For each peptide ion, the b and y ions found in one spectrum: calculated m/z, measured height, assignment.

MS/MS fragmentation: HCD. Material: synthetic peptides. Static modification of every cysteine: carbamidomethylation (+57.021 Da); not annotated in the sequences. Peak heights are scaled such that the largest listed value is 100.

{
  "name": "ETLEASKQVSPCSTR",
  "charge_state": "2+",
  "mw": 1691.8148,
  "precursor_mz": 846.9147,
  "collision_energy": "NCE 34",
  "msms": {"175.1190": [13, "y1"], "231.0975": [26, "b2"], "276.1666": [3, "y2"], "344.1816": [18, "b3"], "363.1987": [6, "y3"], "473.2242": [14, "b4"], "523.2293": [3, "y4"], "531.7717": [8, "y9++"], "544.2613": [9, "b5"], "575.2877": [5, "y10++"], "610.8062": [9, "y11++"], "620.2820": [51, "y5"], "675.3275": [6, "y12++"], "707.3141": [83, "y6"], "731.8696": [10, "y13++"], "782.3934": [10, "y14++"], "806.3825": [71, "y7"], "887.4469": [9, "b8"], "934.4411": [100, "y8"], "986.5153": [8, "b9"], "1062.5360": [44, "y9"], "1073.5474": [3, "b10"], "1149.5681": [68, "y10"], "1220.6052": [53, "y11"], "1349.6478": [29, "y12"], "1462.7318": [6, "y13"]}
}

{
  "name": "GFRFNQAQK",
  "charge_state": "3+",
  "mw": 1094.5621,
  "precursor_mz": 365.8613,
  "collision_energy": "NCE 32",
  "msms": {"147.1128": [84, "y1"], "181.1028": [10, "b3++"], "205.0972": [13, "b2"], "275.1714": [21, "y2"], "311.6584": [3, "b5++"], "346.2085": [53, "y3"], "361.1983": [100, "b3"], "375.6877": [2, "b6++"], "411.2063": [2, "b7++"], "446.2434": [9, "y7++"], "474.2671": [8, "y4"], "475.2356": [3, "b8++"], "508.2667": [52, "b4"], "588.3100": [2, "y5"], "622.3096": [37, "b5"], "750.3682": [5, "b6"]}
}

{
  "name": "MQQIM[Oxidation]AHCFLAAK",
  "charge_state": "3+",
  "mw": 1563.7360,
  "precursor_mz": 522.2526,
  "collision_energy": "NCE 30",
  "msms": {"147.1128": [62, "y1"], "218.1499": [56, "y2"], "260.1064": [78, "b2"], "289.1870": [35, "y3"], "388.1649": [20, "b3"], "402.2711": [15, "y4"], "423.7182": [24, "y7++"], "459.2367": [20, "y8++"], "501.2490": [7, "b4"], "532.7545": [67, "y9++"], "549.3395": [22, "y5"], "589.2964": [93, "y10++"], "653.3257": [100, "y11++"], "709.3702": [78, "y6"], "709.8225": [7, "b12++"], "717.3550": [49, "y12++"], "846.4291": [47, "y7"], "917.4662": [44, "y8"], "1064.5016": [29, "y9"], "1177.5857": [7, "y10"]}
}

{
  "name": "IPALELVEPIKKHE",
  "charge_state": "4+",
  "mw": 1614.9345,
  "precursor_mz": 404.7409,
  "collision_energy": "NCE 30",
  "msms": {"148.0604": [13, "y1"], "211.1441": [25, "b2"], "282.1812": [82, "b3"], "285.1194": [34, "y2"], "327.1906": [3, "y8+++"], "327.7003": [2, "y5++"], "376.2267": [100, "y6++"], "395.2653": [36, "b4"], "413.2143": [13, "y3"], "440.7480": [11, "y7++"], "490.2822": [37, "y8++"], "501.6241": [5, "y13+++"], "524.3079": [54, "b5"], "541.3093": [20, "y4"], "546.8242": [23, "y9++"], "611.3455": [5, "y10++"], "637.3920": [8, "b6"], "654.3933": [10, "y5"], "667.8876": [3, "y11++"], "703.4061": [3, "y12++"], "751.4461": [63, "y6"], "880.4887": [7, "y7"], "979.5571": [3, "y8"]}
}

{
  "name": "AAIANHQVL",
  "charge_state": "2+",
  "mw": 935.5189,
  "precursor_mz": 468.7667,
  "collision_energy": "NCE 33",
  "msms": {"132.1019": [67, "y1"], "143.0815": [100, "b2"], "231.1703": [13, "y2"], "256.1656": [46, "b3"], "327.2027": [5, "b4"], "359.2289": [11, "y3"], "397.7296": [5, "y7++"], "441.2456": [3, "b5"], "496.2878": [48, "y4"], "578.3045": [29, "b6"], "610.3307": [31, "y5"], "681.3679": [93, "y6"], "706.3631": [70, "b7"], "794.4519": [43, "y7"], "805.4315": [23, "b8"], "865.4890": [12, "y8"]}
}

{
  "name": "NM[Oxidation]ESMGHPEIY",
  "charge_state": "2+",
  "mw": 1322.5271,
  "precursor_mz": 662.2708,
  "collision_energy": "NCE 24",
  "msms": {"182.0812": [34, "y1"], "262.0856": [62, "b2"], "295.1652": [17, "y2"], "391.1282": [23, "b3"], "478.1602": [14, "b4"], "515.1918": [29, "b9++"], "521.2606": [35, "y4"], "531.7317": [2, "y9++"], "571.7339": [100, "b10++"], "605.2494": [17, "y10++"], "609.2007": [3, "b5"], "658.3195": [5, "y5"], "715.3409": [28, "y6"], "803.2811": [29, "b7"], "846.3815": [21, "y7"], "933.4135": [45, "y8"], "1062.4561": [68, "y9"], "1142.4604": [10, "b10"], "1209.4915": [2, "y10"]}
}